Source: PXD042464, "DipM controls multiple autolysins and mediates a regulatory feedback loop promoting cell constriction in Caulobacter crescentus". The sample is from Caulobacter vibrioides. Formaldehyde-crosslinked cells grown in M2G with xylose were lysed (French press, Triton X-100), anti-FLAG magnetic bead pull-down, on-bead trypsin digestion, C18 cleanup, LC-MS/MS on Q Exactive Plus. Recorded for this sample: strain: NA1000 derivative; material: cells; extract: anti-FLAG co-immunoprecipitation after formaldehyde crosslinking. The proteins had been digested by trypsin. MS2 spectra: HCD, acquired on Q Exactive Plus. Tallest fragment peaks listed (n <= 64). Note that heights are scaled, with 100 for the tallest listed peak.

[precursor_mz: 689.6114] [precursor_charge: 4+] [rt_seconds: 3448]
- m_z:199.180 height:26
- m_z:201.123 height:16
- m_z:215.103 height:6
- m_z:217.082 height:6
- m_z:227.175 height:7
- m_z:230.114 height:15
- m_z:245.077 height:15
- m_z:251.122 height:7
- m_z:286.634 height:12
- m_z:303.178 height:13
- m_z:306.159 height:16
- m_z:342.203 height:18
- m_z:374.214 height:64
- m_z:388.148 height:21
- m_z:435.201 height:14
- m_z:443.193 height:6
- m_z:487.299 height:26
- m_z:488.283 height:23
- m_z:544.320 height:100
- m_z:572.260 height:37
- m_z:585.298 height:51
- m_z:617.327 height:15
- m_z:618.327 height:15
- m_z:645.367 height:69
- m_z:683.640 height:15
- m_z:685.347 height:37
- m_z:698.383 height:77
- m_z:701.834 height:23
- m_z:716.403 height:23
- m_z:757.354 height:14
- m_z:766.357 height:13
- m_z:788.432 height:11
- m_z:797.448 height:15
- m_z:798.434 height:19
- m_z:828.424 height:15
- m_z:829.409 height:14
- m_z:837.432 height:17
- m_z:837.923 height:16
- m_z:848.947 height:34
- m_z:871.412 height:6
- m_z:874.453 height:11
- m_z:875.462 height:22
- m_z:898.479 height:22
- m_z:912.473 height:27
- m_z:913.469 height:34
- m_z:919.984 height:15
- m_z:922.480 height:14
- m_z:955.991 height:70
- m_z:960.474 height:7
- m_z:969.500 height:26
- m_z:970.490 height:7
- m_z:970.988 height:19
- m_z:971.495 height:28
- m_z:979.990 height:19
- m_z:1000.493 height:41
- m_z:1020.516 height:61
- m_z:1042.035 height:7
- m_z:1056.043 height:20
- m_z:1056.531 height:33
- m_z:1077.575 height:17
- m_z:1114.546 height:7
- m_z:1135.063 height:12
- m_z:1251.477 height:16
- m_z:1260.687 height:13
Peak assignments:
| m/z | ion |
|---|---|
| 303.178 | y2 +QR |
| 374.214 | y3 +A |
| 487.299 | y4 +I |
| 544.320 | y5 +G |
| 645.367 | y6 +T |
| 716.403 | y7 +A |
| 960.474 | y9 +DE |
| 837.432 | y15++ |
| 922.480 | y17++ +GL |
| 979.990 | y18++ +D |
| 829.409 | y23+++ |
| 585.298 | b5 |
| 698.383 | b6 +L |
| 797.448 | b7 +V |
| 912.473 | b8 +D |
| 969.500 | b9 +G |
| 848.947 | b15++ |
| 898.479 | b16++ +V |
| 955.991 | b17++ +D |
| 1020.516 | b18++ +E |
| 1056.043 | b19++ +A |
| 1135.063 | b21++ +TG |
| 828.424 | y8-NH3 |
| 913.469 | y17-H2O++ |
| 970.988 | y18-H2O++ |
| 685.347 | precursor-NH3++++ |
| 201.123 | internal LS |
| 215.103 | internal VD |
| 217.082 | internal ED-CO |
| 230.114 | internal ATG |
| 245.077 | internal ED |
| 971.495 | y18-H2O++ iso1 |
Best hit: IRAEDLVDGLSIREEVDEATGIAQR
ID confidence: firm
Competing matches: none found
PTMs: none | Elemental formula: C115H195N35O43 | Theoretical neutral mass: 2754.4148 Da | Intensity explained: 65% | Bonds covered: 16 of 24 | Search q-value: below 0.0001 | Precursor neutral mass: 2754.416 Da